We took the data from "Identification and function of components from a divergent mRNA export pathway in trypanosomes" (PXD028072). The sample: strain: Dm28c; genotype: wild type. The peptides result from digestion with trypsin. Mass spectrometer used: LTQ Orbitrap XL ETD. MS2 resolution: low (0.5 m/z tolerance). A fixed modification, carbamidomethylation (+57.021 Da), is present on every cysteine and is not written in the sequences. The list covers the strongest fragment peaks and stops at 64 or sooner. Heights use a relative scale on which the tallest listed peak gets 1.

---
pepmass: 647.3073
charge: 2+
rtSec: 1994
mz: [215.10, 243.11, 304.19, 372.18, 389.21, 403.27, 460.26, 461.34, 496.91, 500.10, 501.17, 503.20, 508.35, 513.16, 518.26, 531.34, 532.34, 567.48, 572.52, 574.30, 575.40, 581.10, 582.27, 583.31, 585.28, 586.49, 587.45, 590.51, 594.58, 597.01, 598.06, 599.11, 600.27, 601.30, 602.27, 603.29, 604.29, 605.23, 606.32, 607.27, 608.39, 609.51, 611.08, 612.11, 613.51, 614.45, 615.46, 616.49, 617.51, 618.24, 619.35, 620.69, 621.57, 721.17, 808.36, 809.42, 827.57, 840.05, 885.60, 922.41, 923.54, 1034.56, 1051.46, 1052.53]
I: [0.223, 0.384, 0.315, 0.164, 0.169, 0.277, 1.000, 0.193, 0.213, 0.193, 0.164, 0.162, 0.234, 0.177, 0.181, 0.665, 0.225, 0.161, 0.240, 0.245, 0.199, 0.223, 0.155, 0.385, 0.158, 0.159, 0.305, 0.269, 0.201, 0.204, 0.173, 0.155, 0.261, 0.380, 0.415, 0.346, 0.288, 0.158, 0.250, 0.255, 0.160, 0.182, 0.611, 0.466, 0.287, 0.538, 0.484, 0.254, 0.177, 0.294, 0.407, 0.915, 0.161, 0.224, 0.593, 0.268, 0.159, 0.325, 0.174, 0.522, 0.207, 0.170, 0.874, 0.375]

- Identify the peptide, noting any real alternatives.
  LEENYNAGVER
Confidence in the match: 0.98

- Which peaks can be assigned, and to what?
  a2 215.10
b2 243.11
y2 304.19
b3 372.18
y3 403.27
y4 460.26
y4 isotope 461.34
y5 531.34
y5 isotope 532.34
y7 808.36
y7 isotope 809.42
y8 922.41
y8 isotope 923.54
y9 1051.46
y9 isotope 1052.53

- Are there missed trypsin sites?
  None present.

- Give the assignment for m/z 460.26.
  m/z 460.26 is y4: the last 4 residues (GVER), charge 1+.

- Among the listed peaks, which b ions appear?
  b2 and b3.

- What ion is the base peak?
  m/z 460.26 is y4: the last 4 residues (GVER), charge 1+.